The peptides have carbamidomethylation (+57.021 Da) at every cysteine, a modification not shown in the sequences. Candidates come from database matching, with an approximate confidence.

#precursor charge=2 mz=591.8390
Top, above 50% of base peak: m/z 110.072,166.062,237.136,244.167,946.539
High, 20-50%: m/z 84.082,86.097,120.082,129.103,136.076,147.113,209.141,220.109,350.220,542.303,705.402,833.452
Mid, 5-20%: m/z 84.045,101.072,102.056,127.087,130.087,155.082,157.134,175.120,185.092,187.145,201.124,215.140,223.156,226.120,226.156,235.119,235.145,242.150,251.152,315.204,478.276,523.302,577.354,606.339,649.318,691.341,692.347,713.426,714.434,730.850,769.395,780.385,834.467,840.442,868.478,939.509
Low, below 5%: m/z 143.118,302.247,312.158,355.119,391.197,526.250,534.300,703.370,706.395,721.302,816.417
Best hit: VHLQVQYAPK
Estimated confidence: very strong, 99%
Molecular formula: C55H87N15O14 | Share of listed intensity explained: 66% | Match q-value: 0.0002 | Source protein: Sialoadhesin (SIGLEC1, F7CN95) | Residues: 230-239 | Taxon: Equus caballus
What each peak is:
immonium Q-NH3: 84.045
immonium K-NH3: 84.082
immonium L/I: 86.097
immonium Q: 101.072
immonium H: 110.072
y1-H2O: 129.103
y1-NH3: 130.087
immonium Y: 136.076
y1: 147.113
a2: 209.141
internal HL-CO: 223.156
y2-H2O: 226.156
b2: 237.136
internal LQ: 242.150
y2: 244.167
internal HL: 251.152
y3: 315.204
b3: 350.220
internal VQY: 391.197
b4: 478.276
y9 2+: 542.303
b5: 577.354
b6: 705.402
y7: 833.452
b7: 868.478
b8: 939.509
y8: 946.539

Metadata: Organism of origin: Equus caballus. The study asks how the protein composition of airway mucus changes in equine asthma. Mucus was isolated from bronchoalveolar lavage fluid of healthy horses and of horses with mild to moderate or severe asthma, mostly in technical triplicate, and quantified by label-free proteomics. Alcian Blue precipitation of mucus from cell-free BALF, resolubilisation, dialysis, FASP with Lys-C/trypsin digestion, C18 StageTip desalting; nano-LC (PepMap C18, 50 cm) on Q Exactive HF, data-dependent top-15, label-free quantification. Recorded for this sample: material: airway mucus from bronchoalveolar lavage fluid; extract: Alcian Blue precipitated mucus pellet, FASP tryptic digest. Enzymatic digestion was performed using trypsin. Instrument: Q Exactive HF (fragmentation by HCD).